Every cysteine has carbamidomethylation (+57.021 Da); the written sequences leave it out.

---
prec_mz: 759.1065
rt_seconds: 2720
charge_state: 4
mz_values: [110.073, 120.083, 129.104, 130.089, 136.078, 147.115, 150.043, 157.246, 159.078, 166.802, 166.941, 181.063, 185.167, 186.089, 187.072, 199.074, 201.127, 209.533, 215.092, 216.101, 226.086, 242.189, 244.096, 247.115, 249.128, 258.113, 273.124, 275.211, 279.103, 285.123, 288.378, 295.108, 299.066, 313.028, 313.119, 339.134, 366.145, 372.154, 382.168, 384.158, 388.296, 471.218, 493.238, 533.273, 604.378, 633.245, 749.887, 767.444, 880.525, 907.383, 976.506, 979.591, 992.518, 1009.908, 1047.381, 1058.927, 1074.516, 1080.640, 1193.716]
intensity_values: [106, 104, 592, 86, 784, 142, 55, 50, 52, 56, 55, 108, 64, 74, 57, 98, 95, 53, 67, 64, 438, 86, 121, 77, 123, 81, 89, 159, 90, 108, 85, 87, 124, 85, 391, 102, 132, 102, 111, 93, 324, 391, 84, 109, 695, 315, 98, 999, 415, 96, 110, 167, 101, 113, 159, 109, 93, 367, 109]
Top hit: ENSANCPM[Oxidation]MHQEHEELTVLYSELKK (0.45); alternatively ENSANCPMM[Oxidation]HQEHEELTVLYSELKK (0.45)
Source protein: Fc receptor-like protein 3 (FCRL3, Q96P31)
Peak assignments for the first candidate: 110.073 is Imm-H | 129.104 is y1-H2O+ | 130.089 is y1-NH3+ | 136.078 is Imm-Y | 147.115 is y1+ | 159.078 is int SA | 186.089 is int AN | 201.127 is int TV | 216.101 is a2+ | 226.086 is b2-H2O+ | 242.189 is int LK | 244.096 is b2+ | 258.113 is int QE | 273.124 is int NSA | 275.211 is y2+ | 313.119 is b3-H2O+ | 384.158 is b4-H2O+ | 388.296 is y3+ | 493.238 is int LYSE | 604.378 is y5+ | 767.444 is y6+ | 880.525 is y7+ | 979.591 is y8+ | 1080.640 is y9+ | 1193.716 is y10+

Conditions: Species: Homo sapiens. The enzyme used for digestion was trypsin. Ion dissociation was performed by HCD.